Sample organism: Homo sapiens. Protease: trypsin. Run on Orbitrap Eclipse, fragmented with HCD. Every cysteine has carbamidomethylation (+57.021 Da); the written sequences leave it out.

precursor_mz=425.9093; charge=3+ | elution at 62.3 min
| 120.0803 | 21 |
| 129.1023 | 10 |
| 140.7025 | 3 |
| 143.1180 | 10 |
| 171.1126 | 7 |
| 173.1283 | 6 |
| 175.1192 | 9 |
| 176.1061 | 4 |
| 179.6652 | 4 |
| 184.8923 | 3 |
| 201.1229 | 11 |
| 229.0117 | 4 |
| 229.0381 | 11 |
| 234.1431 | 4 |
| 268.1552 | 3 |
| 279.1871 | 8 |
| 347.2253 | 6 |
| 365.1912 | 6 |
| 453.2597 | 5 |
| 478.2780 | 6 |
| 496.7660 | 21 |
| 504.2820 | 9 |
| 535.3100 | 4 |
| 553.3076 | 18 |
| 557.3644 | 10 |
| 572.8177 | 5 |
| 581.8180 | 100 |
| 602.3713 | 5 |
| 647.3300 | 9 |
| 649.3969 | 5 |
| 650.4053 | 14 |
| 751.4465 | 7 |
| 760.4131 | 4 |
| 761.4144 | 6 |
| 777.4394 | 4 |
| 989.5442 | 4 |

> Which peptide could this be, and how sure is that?
IGLSQLEGFRR
ID confidence: 0.99

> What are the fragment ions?
120.0803 = F immonium | 143.1180 = a2 | 171.1126 = b2 | 173.1283 = int(LS-CO) | 175.1192 = y1 | 201.1229 = int(LS) | 268.1552 = y4^2 | 496.7660 = y8^2 | 535.3100 = y4 | 553.3076 = y9^2 | 572.8177 = y10-H2O^2 | 581.8180 = y10^2 | 647.3300 = y5-NH3 | 760.4131 = y6-NH3 | 777.4394 = y6

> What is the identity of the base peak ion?
The peak at m/z 581.8180 is y10^2: the last 10 residues (GLSQLEGFRR), charge 2+.